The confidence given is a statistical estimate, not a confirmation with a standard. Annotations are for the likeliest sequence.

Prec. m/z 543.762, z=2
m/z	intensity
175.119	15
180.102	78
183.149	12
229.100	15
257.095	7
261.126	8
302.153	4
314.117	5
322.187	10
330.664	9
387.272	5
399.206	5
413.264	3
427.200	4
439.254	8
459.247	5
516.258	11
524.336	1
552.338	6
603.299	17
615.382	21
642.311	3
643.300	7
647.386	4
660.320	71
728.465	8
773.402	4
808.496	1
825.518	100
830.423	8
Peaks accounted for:
- y_1, 175.119
- y_2, 322.187
- y_3, 459.247
- y_5, 603.299
- y_5 2+, 302.153
- y_6, 660.320
- y_6 2+, 330.664
- y_7, 773.402
- y_8, 830.423
- b_2, 257.095
- b_3, 314.117
- b_4, 427.200
- y_6-H2O, 642.311
- y_6-NH3, 643.300
- a_2, 229.100
- a_4, 399.206
Potential peptides:
* C(pyrocam)LGLGSGHFR, probability 0.75
Observed mass: 1085.509 Da

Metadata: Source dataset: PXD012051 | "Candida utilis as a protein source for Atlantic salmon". Taxonomy: Salmo salar. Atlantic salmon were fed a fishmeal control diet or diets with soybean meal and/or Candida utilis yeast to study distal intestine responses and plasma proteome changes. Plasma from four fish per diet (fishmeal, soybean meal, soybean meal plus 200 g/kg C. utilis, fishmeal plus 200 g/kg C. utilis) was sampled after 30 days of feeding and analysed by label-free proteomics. Experimental condition: material: blood plasma. Protease for the digest: trypsin. Instrument | Q Exactive.